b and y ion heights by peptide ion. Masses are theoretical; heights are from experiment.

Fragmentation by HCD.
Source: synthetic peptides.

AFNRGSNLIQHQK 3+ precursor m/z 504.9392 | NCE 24
- 147.1128|29 "y1"
- 219.1128|19 "b2"
- 270.6481|8 "y4²⁺"
- 275.1714|19 "y2"
- 327.1901|17 "y5²⁺"
- 374.1803|11 "b7²⁺"
- 383.7321|14 "y6²⁺"
- 412.2303|19 "y3"
- 430.7223|45 "b8²⁺"
- 540.2889|100 "y4"
- 619.8231|14 "b11²⁺"
- 633.3104|7 "b6"
- 647.8524|51 "y11²⁺"
- 653.3729|66 "y5"
- 683.8524|24 "b12²⁺"
- 721.3866|31 "y12²⁺"
- 747.3533|59 "b7"
- 766.4570|5 "y6"
- 860.4373|66 "b8"
- 973.5214|9 "b9"
- 1101.5800|8 "b10"

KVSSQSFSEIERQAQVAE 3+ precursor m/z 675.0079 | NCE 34
- 148.0604|100 "y1"
- 219.0975|60 "y2"
- 228.1707|5 "b2"
- 309.1663|3 "b6²⁺"
- 315.2027|3 "b3"
- 318.1660|4 "y3"
- 401.2143|4 "y7²⁺"
- 426.2165|4 "b8²⁺"
- 530.2933|4 "b5"
- 617.3253|9 "b6"
- 689.8517|6 "b12²⁺"
- 753.8810|9 "b13²⁺"
- 764.3937|6 "b7"
- 789.3995|32 "b14²⁺"
- 851.4258|5 "b8"
- 853.4288|57 "b15²⁺"
- 902.9630|13 "b16²⁺"
- 930.4639|4 "y8"

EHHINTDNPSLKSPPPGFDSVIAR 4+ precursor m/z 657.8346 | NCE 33
- 173.0888|2 "b4³⁺"
- 175.1190|24 "y1"
- 229.6579|2 "y4²⁺"
- 246.1561|22 "y2"
- 267.1088|26 "b2"
- 273.1739|1 "y5²⁺"
- 316.1510|6 "b5²⁺"
- 359.2401|89 "y3"
- 366.6748|4 "b6²⁺"
- 404.1677|36 "b3"
- 404.2216|3 "y7²⁺"
- 424.1883|20 "b7²⁺"
- 458.3085|44 "y4"
- 481.2097|25 "b8²⁺"
- 491.9075|3 "b13³⁺"
- 517.2518|18 "b4"
- 524.2585|13 "b14³⁺"
- 529.7851|23 "y10²⁺"
- 545.3406|100 "y5"
- 556.6420|4 "y16³⁺"
- 573.2521|6 "b10²⁺"
- 578.3115|25 "y11²⁺"
- 629.7942|2 "b11²⁺"
- 631.2947|10 "b5"
- 660.3675|91 "y6"
- 685.8750|4 "y13²⁺"
- 693.8417|1 "b12²⁺"
- 732.3423|4 "b6"
- 737.3577|10 "b13²⁺"
- 742.3902|3 "y21³⁺"
- 785.8840|7 "b14²⁺"
- 807.4359|16 "y7"
- 834.4594|8 "y16²⁺"
- 847.3693|15 "b7"
- 864.4574|46 "y8"
- 911.4476|8 "b17²⁺"
- 1042.4952|1 "b19²⁺"
- 1058.5629|9 "y10"
- 1155.6157|15 "y11"
- 1242.6477|8 "y12"
- 1258.5811|4 "b11"

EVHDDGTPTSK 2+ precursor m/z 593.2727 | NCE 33
- 147.1128|100 "y1"
- 234.1448|97 "y2"
- 335.1925|27 "y3"
- 366.1772|27 "b3"
- 432.2453|95 "y4"
- 479.2173|54 "y9²⁺"
- 590.3144|17 "y6"

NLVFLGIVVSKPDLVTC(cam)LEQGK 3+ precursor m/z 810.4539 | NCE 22
- 204.1343|2 "y2"
- 228.1343|61 "b2"
- 327.2027|65 "b3"
- 332.1928|2 "y3"
- 418.2025|3 "y7²⁺"
- 467.7368|2 "y8²⁺"
- 474.2711|20 "b4"
- 574.3195|2 "y5"
- 585.8659|2 "b11²⁺"
- 587.3552|22 "b5"
- 630.3187|12 "y11²⁺"
- 644.3766|5 "b6"
- 694.3661|16 "y12²⁺"
- 734.3502|4 "y6"
- 737.8821|13 "y13²⁺"
- 757.4607|12 "b7"
- 787.4163|24 "y14²⁺"
- 797.9820|3 "b15²⁺"
- 835.3978|11 "y7"
- 836.9506|35 "y15²⁺"
- 856.5291|8 "b8"
- 893.4926|15 "y16²⁺"
- 922.0033|78 "y17²⁺"
- 934.4662|3 "y8"
- 955.5975|5 "b9"
- 978.5453|32 "y18²⁺"
- 1042.6295|4 "b10"
- 1052.0796|100 "y19²⁺"
- 1101.6138|74 "y20²⁺"
- 1170.7245|2 "b11"
- 1259.6300|9 "y11"

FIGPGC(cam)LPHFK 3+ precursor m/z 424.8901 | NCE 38
- 147.1128|71 "y1"
- 261.1598|20 "b2"
- 294.1812|67 "y2"
- 318.1812|6 "b3"
- 401.2074|14 "y6²⁺"
- 415.2340|15 "b4"
- 431.2401|44 "y3"
- 478.2446|10 "y8²⁺"
- 528.2929|100 "y4"
- 641.3770|9 "y5"
- 801.4076|11 "y6"
- 858.4291|54 "y7"

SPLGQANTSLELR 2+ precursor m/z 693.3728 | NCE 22
- 175.1190|19 "y1"
- 185.0921|33 "b2"
- 288.2030|41 "y2"
- 298.1761|49 "b3"
- 355.1976|29 "b4"
- 417.2456|19 "y3"
- 483.2562|51 "b5"
- 516.2776|4 "y9²⁺"
- 530.3297|10 "y4"
- 544.7884|8 "y10²⁺"
- 554.2933|37 "b6"
- 601.3304|65 "y11²⁺"
- 617.3617|25 "y5"
- 649.8568|63 "y12²⁺"
- 668.3362|13 "b7"
- 718.4094|27 "y6"
- 769.3839|7 "b8"
- 832.4523|61 "y7"
- 856.4159|3 "b9"
- 903.4894|85 "y8"
- 969.5000|8 "b10"
- 1031.5480|34 "y9"
- 1088.5695|100 "y10"
- 1098.5426|21 "b11"
- 1201.6536|30 "y11"
- 1211.6266|7 "b12"

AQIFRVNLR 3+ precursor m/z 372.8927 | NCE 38
- 175.1190|92 "y1"
- 200.1030|34 "b2"
- 288.2030|18 "y2"
- 329.2114|21 "y5²⁺"
- 402.2459|34 "y3"
- 402.7456|72 "y6²⁺"
- 459.2876|100 "y7²⁺"
- 501.3144|69 "y4"
- 523.3169|21 "y8²⁺"

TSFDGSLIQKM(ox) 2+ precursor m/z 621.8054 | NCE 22
- 166.0532|37 "y1"
- 189.0870|50 "b2"
- 294.1482|71 "y2"
- 336.1554|6 "b3"
- 396.7178|1 "y7²⁺"
- 422.2068|64 "y3"
- 451.1823|31 "b4"
- 454.2313|2 "y8²⁺"
- 508.2038|5 "b5"
- 527.7655|100 "y9²⁺"
- 535.2908|50 "y4"
- 539.2824|3 "b10²⁺"
- 571.2816|21 "y10²⁺"
- 595.2358|7 "b6"
- 648.3749|30 "y5"
- 708.3199|16 "b7"
- 735.4069|18 "y6"
- 792.4284|57 "y7"
- 821.4039|20 "b8"
- 907.4553|57 "y8"
- 949.4625|17 "b9"
- 1054.5238|46 "y9"
- 1077.5575|15 "b10"
- 1141.5558|5 "y10"

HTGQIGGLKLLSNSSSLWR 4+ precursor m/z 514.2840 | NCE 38
- 175.1190|52 "y1"
- 212.6006|2 "b4²⁺"
- 237.6448|2 "y3²⁺"
- 239.1139|30 "b2"
- 296.1353|3 "b3"
- 297.6534|3 "b6²⁺"
- 326.1641|2 "b7²⁺"
- 361.1983|58 "y2"
- 424.1939|79 "b4"
- 474.2823|42 "y3"
- 503.2956|20 "b10²⁺"
- 537.2780|13 "b5"
- 559.8376|7 "b11²⁺"
- 561.3143|100 "y4"
- 603.3537|2 "b12²⁺"
- 648.3464|49 "y5"
- 651.3209|14 "b7"
- 660.3751|2 "b13²⁺"
- 735.3784|23 "y6"
- 747.4072|6 "b15²⁺"
- 764.4050|40 "b8"
- 849.4213|3 "y7"
- 892.4999|3 "b9"
- 936.4534|6 "y8"
- 1049.5375|6 "y9"
- 1162.6215|3 "y10"

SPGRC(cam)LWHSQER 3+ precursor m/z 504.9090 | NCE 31
- 175.1190|15 "y1"
- 185.0921|4 "b2"
- 279.6263|2 "b5²⁺"
- 304.1616|2 "y2"
- 328.6592|40 "y5²⁺"
- 336.1683|5 "b6²⁺"
- 398.2146|2 "b4"
- 421.6988|4 "y6²⁺"
- 429.2080|13 "b7²⁺"
- 432.2201|14 "y3"
- 478.2408|1 "y7²⁺"
- 497.7374|19 "b8²⁺"
- 519.2521|100 "y4"
- 558.2453|6 "b5"
- 558.2562|6 "y8²⁺"
- 605.2827|2 "b10²⁺"
- 636.3068|1 "y9²⁺"
- 656.3110|69 "y5"
- 664.8174|24 "y10²⁺"
- 669.8040|6 "b11²⁺"
- 671.3293|22 "b6"
- 713.3439|12 "y11²⁺"
- 842.3904|8 "y6"
- 857.4087|32 "b7"

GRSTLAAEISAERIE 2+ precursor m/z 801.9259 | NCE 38
- 148.0604|100 "y1"
- 214.1299|28 "b2"
- 261.1445|14 "y2"
- 301.1619|14 "b3"
- 417.2456|36 "y3"
- 515.2936|10 "b5"
- 586.3307|17 "b6"
- 617.3253|15 "y5"
- 671.8573|95 "b13²⁺"
- 704.3574|28 "y6"
- 786.4105|85 "b8"
- 817.4414|49 "y7"
- 899.4945|15 "b9"
- 946.4840|37 "y8"
- 986.5266|29 "b10"
- 1017.5211|51 "y9"
- 1057.5636|14 "b11"
- 1088.5582|62 "y10"
- 1186.6062|59 "b12"
- 1201.6423|21 "y11"
- 1302.6899|15 "y12"
- 1389.7220|24 "y13"